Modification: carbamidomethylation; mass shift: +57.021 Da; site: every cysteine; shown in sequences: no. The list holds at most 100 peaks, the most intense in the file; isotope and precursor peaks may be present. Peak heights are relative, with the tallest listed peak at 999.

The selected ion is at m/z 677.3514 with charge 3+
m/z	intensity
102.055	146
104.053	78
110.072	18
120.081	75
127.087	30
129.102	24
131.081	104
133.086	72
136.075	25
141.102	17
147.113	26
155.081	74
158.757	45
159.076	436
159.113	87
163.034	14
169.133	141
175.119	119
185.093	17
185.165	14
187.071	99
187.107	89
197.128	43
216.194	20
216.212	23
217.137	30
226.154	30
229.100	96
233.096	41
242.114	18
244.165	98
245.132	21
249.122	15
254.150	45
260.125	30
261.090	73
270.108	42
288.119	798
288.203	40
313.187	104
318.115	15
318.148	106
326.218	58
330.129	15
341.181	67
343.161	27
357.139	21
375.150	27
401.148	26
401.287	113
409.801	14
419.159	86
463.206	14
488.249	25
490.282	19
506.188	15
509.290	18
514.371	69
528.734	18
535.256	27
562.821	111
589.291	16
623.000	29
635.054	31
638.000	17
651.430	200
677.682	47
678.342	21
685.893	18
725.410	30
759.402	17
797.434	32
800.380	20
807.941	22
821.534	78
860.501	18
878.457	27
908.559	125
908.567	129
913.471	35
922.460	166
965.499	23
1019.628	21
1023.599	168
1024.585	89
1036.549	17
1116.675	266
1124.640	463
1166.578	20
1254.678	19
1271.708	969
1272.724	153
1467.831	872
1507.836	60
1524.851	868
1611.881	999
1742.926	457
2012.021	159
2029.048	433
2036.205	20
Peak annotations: y1 +R = 175.119 | y2 +L = 288.203 | y3 +I = 401.287 | y4 +I = 514.371 | y5 +H = 651.430 | y5(2+) = 326.218 | y7 +GI = 821.534 | y8 +S = 908.567 | y9 +D = 1023.599 | y10 +T = 1124.640 | y10(2+) = 562.821 | y11 +F = 1271.708 | y12(2+) +V = 685.893 | y13 +P = 1467.831 | y14 +G = 1524.851 | y15 +S = 1611.881 | y16 +M = 1742.926 | b2 +TG = 159.076 | b3 +E = 288.119 | b4 +M = 419.159 | b5 +S = 506.188 | y11-NH3 = 1254.678 | y13-H2O(2+) = 725.410 | y14-NH3 = 1507.836 | y15-H2O(2+) = 797.434 | b3-H2O = 270.108 | b4-H2O = 401.148 | a2 = 131.081 | a3 = 260.125 | GP-CO internal = 127.087 | GP internal = 155.081 | PV-CO internal = 169.133 | GE internal = 187.071 | PV internal = 197.128 | EM-CO internal = 233.096 | SGP internal = 242.114 | FT internal = 249.122 | GPV internal = 254.150 | EM internal = 261.090 | SGPV internal = 341.181 | E immonium = 102.055 | M immonium = 104.053 | H immonium = 110.072 | F immonium = 120.081
Ranked matches:
1. TGEMSGPVFTDSGIHIILR, almost certain
Mods: none | Chemical formula: C89H144N24O28S | Calculated monoisotopic mass: 2029.0303 Da | Explained intensity: 74% | Bonds covered: 16 of 18 | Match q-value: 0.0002 | Protein's organism: Homo sapiens

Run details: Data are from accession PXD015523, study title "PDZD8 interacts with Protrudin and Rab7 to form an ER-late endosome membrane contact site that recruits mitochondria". The material is from Homo sapiens. Proteins were proteolysed with trypsin. Recorded on Q Exactive Plus. These are deconvoluted peaks, so an ion of higher charge, the precursor included, can appear at its 1+ m/z.